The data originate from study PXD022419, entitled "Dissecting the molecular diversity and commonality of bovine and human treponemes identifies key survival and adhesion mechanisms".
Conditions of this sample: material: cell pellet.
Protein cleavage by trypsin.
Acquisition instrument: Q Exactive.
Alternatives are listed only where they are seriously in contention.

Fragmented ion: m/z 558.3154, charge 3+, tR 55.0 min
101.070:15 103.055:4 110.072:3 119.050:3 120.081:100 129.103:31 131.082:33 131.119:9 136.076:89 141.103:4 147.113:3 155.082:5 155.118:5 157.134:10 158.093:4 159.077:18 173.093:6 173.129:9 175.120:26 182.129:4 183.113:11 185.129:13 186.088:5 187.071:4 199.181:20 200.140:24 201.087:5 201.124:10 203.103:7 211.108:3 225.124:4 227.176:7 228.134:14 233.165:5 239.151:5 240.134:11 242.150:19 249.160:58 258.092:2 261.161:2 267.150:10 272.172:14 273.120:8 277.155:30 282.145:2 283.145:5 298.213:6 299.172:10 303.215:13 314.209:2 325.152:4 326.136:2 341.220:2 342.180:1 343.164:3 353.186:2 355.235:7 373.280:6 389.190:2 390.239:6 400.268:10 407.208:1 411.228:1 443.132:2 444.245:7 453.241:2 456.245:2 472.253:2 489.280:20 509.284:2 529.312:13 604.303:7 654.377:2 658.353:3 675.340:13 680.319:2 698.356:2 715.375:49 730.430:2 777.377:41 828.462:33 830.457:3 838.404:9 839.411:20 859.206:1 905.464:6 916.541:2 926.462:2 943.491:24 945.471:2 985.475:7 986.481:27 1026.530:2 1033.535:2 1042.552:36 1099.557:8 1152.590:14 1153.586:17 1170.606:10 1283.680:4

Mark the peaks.
- 101.070: immonium Q
- 136.076: immonium Y
- 158.093: y1-NH3
- 175.120: y1
- 249.160: a2
- 272.172: y2
- 277.155: b2
- 341.220: internal-LQV
- 343.164: internal-QVD
- 355.235: internal-ILQ
- 390.239: b3
- 400.268: y3
- 456.245: internal-LQVD
- 529.312: y4
- 658.353: y5
- 698.356: y6-NH3
- 715.375: y6
- 828.462: y7
- 926.462: y8-NH3
- 943.491: y8
- 1042.552: y9
- 1153.586: y10-NH3
- 1170.606: y10

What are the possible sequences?
LYILQVDIGEEKPR, 0.90 or LYILQVDLGEEKPR, 0.10

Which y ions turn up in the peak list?
y1, y2, y3, y4, y5, y6, y7, y8, y9 and y10.

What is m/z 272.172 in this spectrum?
The ion y2 accounts for m/z 272.172: the last 2 residues (PR), charge 1+.

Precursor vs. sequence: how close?
The error is +2.9 ppm, given a calculated m/z of 558.3138.